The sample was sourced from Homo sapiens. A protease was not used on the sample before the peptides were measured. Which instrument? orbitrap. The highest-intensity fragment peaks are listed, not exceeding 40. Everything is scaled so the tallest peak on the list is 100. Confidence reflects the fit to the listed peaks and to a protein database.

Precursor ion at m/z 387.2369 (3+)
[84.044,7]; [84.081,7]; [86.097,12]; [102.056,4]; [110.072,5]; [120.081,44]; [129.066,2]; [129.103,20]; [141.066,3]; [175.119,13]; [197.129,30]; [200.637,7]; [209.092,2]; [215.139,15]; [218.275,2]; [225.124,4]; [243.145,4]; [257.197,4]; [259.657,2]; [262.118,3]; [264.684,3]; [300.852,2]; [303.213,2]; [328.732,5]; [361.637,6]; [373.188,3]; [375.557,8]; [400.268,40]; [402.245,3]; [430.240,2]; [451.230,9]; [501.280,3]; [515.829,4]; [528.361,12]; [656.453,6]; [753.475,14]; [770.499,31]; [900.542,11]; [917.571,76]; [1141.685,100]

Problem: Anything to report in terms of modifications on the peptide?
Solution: No, none.

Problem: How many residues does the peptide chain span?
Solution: Residue count: 9.

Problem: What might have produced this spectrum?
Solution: ELFNKKPKR [very high, 99%]

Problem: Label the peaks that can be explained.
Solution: 84.044 imm. E-18, 84.081 imm. K-17, 86.097 imm. L/I, 102.056 a1, 120.081 imm. F, 175.119 y1, 200.637 y3^2, 215.139 a2, 225.124 b2-18, 243.145 internal NK, 257.197 internal KK, 262.118 internal FN, 264.684 y4^2, 303.213 y2, 328.732 y5^2, 400.268 y3, 515.829 y8^2, 528.361 y4, 656.453 y5, 753.475 y6-17, 770.499 y6, 900.542 y7-17, 917.571 y7

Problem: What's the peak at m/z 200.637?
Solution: The peak at m/z 200.637 is y3^2: the last 3 residues (PKR), charge 2+.

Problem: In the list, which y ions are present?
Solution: y1, y2, y3, y4, y5, y6, y7 and y8.